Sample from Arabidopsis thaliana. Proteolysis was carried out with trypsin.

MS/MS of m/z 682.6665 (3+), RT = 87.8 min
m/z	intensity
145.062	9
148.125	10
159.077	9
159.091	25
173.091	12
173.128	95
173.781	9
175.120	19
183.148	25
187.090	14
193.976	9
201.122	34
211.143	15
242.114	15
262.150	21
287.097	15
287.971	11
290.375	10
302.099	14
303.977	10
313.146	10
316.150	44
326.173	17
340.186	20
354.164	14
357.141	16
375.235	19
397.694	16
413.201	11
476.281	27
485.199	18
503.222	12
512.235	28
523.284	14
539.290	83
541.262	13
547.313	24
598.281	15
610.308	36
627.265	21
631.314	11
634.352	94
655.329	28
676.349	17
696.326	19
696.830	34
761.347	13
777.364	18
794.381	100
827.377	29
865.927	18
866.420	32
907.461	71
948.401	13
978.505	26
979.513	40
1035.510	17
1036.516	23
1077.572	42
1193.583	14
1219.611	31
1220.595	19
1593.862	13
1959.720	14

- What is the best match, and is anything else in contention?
  SIDPLED[Carbamidomethyl]PSQLC[Carbamidomethyl]SATLSR
Reliability: probable
Other candidates: SIDPLE[Carbamidomethyl]DPSQLC[Carbamidomethyl]SATLSR, unlikely

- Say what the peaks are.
  159.077 [internal-SA], 173.091 [internal-AT], 173.128 [a2], 175.120 [y1], 183.148 [internal-PL-CO], 201.122 [b2], 211.143 [internal-PL], 262.150 [y2], 302.099 [internal-ED[Carbamidomethyl]], 316.150 [b3], 326.173 [internal-IDP], 340.186 [internal-PLE], 357.141 [internal-D[Carbamidomethyl]PS], 375.235 [y3], 397.694 [y7++], 413.201 [b4], 476.281 [y4], 485.199 [internal-D[Carbamidomethyl]PSQ], 512.235 [internal-PLED[Carbamidomethyl]], 547.313 [y5], 610.308 [y11++], 634.352 [y6], 655.329 [b6], 696.326 [y12++], 777.364 [y7-NH3], 794.381 [y7], 827.377 [b7], 865.927 [y15++], 907.461 [y8], 1035.510 [y9], 1219.611 [y11]

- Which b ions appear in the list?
  b2, b3, b4, b6 and b7.

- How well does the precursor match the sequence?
  m/z (calc) = 682.6651; error = +2.0 ppm.

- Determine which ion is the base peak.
  The m/z 794.381 peak is y7, meaning the last 7 residues (CSATLSR), charge 1+.

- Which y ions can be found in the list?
  y1, y2, y3, y4, y5, y6, y7, y8, y9, y11, y12 and y15.